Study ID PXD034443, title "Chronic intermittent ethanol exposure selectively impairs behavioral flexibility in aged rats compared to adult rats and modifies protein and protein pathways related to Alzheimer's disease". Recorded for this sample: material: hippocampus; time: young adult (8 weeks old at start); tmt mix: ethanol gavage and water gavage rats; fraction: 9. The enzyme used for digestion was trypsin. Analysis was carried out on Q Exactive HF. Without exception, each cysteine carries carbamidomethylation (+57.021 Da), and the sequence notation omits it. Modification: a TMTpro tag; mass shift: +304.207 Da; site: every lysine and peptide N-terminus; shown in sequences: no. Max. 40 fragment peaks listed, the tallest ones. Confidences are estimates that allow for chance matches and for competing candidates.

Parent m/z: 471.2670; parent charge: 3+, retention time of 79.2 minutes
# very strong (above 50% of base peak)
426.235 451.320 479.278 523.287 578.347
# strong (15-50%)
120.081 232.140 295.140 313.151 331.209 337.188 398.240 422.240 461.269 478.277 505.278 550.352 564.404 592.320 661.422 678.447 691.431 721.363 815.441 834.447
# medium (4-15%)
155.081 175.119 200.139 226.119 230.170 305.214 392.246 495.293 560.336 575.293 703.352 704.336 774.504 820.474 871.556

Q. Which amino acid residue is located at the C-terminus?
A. R (arginine).

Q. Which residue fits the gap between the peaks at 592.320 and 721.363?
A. The observed gap, 129.043, agrees with the residue mass of glutamate (E), 129.043.

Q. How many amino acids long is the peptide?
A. 10 residues long.

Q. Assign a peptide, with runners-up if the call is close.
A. SSVLENFVGR (prob. 0.99)

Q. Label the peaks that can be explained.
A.
| m/z | ion |
|---|---|
| 120.081 | immonium F |
| 175.119 | y1 |
| 232.140 | y2 |
| 305.214 | cleaved tag |
| 331.209 | y3 |
| 392.246 | b1 |
| 461.269 | b2-H2O |
| 478.277 | y4 |
| 479.278 | b2 |
| 550.352 | a3 |
| 560.336 | b3-H2O |
| 575.293 | y5-NH3 |
| 578.347 | b3 |
| 592.320 | y5 |
| 691.431 | b4 |
| 703.352 | y6-H2O |
| 704.336 | y6-NH3 |
| 721.363 | y6 |
| 820.474 | b5 |
| 834.447 | y7 |

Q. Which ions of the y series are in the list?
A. y1, y2, y3, y4, y5, y6 and y7.

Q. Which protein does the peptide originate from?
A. Dynamin-1 (Dnm1, P21575), residues 45 to 54; number of other genes with the same peptide: 2.